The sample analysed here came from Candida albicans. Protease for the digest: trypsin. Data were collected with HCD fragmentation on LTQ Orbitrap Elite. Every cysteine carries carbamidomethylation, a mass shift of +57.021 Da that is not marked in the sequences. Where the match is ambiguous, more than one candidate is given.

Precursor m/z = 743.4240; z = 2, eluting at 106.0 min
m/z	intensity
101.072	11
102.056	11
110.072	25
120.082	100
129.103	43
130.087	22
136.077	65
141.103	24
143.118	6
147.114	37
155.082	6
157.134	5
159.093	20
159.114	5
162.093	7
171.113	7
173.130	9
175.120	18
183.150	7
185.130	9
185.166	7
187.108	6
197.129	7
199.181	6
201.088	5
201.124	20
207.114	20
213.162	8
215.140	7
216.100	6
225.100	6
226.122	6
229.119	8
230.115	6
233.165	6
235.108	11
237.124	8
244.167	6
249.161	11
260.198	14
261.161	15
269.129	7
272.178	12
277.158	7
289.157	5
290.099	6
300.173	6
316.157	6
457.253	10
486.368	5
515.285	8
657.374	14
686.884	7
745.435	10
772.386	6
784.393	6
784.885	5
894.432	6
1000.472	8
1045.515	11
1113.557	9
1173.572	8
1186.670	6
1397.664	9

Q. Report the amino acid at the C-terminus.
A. Lysine [K].

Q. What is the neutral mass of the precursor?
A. With 1.00728 as the proton mass, (m/z − 1.00728) × 2 = 1484.833 Da.

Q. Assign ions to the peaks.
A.
147.11  y1
260.20  y2
486.37  y4
1186.67  y10
686.88  y11++
300.17  b2
1000.47  b8
1113.56  b9
129.10  y1-H2O
130.09  y1-NH3
272.18  a2
159.09  imm W

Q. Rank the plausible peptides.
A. IWNDKDIDILIK
How sure: very high, 99%
Lower-ranked matches: none in contention
Probable co-eluting peptide: FSSDLIAVSHQSWDSIGPQR (3+), giving y1 175.12, b2 235.11, y4 457.25, y6 657.37, y9 1045.52, y10 1173.57, y12 1397.66